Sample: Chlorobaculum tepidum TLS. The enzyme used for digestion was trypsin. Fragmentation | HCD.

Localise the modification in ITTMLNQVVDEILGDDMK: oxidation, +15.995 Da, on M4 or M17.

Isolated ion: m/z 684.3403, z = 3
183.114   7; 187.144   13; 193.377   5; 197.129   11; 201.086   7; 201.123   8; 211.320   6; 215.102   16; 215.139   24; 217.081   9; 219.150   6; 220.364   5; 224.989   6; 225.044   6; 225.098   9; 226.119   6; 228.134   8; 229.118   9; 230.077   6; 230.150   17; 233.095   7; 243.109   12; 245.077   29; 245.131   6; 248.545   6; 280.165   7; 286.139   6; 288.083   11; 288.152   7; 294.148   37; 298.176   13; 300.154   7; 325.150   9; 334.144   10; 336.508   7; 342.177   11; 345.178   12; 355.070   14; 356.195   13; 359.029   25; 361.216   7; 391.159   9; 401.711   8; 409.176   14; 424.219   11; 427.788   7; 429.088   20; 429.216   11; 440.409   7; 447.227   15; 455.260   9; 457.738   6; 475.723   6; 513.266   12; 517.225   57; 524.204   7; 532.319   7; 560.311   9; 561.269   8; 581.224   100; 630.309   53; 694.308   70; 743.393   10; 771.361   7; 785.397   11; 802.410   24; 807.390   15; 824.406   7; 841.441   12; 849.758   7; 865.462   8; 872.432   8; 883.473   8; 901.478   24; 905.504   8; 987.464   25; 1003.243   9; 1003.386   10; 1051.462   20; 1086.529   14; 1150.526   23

The ion evidence from y2 at 294.148, y5 at 581.224 and y6 at 694.308 matches a modified M17 and not a modification on M4. The answer is M17, corresponding to ITTMLNQVVDEILGDDM[Oxidation]K.

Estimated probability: 0.99
Ions assigned:
187.14: a2
197.13: b2-H2O
215.10: VD internal
215.14: b2
217.08: DE-CO internal
228.13: LN internal
230.15: y2-CH4SO
233.10: TM internal
243.11: NQ internal
245.08: DE internal
245.13: ML internal
286.14: LGD internal
288.08: GDD internal
294.15: y2
298.18: b3-H2O
334.14: TTM internal
342.18: NQV internal
345.18: y3-CH4SO
356.20: LNQ internal
391.16: y3-H2O
409.18: y3
429.22: b4-H2O
447.23: b4
455.26: LNQV internal
517.23: y9-H2O^2
524.20: y4
532.32: a5
560.31: b5
581.22: y5
630.31: y6-CH4SO
694.31: y6
743.39: y7-CH4SO
802.41: b7
807.39: y7
872.43: y8-CH4SO
883.47: b8-H2O
901.48: b8
987.46: y9-CH4SO
1051.46: y9
1086.53: y10-CH4SO
1150.53: y10